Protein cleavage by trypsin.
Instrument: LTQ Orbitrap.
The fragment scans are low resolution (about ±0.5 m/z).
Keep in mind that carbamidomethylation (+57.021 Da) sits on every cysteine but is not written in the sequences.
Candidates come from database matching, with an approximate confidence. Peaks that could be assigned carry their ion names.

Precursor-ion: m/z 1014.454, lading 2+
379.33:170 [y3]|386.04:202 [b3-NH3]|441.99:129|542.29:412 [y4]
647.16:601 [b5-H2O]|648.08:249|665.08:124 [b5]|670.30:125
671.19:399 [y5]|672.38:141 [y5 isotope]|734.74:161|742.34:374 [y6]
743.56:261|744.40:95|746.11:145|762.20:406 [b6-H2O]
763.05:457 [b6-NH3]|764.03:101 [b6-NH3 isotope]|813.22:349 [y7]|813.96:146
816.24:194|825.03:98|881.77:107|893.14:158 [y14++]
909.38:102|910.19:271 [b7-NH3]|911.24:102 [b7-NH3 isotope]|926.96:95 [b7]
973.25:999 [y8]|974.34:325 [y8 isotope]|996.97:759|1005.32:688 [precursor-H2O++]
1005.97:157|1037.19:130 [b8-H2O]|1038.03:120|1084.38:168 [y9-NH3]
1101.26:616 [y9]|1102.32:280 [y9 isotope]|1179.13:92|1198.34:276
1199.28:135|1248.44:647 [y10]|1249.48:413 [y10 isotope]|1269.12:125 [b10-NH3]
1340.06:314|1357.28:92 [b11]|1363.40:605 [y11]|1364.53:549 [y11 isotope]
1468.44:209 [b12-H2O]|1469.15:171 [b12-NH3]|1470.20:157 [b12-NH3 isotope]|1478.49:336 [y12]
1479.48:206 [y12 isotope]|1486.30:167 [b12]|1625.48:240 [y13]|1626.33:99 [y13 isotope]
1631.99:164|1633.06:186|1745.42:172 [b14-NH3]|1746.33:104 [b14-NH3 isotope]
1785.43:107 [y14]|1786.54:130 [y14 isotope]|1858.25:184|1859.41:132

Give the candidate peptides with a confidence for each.
QNCFDDFQCAAEYLIK[Label:13C(6)], probability 99%

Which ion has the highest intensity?
m/z: 973.25 | Ion: y8 | Description: the last 8 residues (CAAEYLIK), charge 1+

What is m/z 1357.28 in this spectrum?
m/z 1357.28 represents b11, namely the first 11 residues (QNCFDDFQCAA), charge 1+.

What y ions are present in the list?
y3, y4, y5, y6, y7, y8, y9, y10, y11, y12, y13 and y14.

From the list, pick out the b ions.
b5, b7, b11 and b12.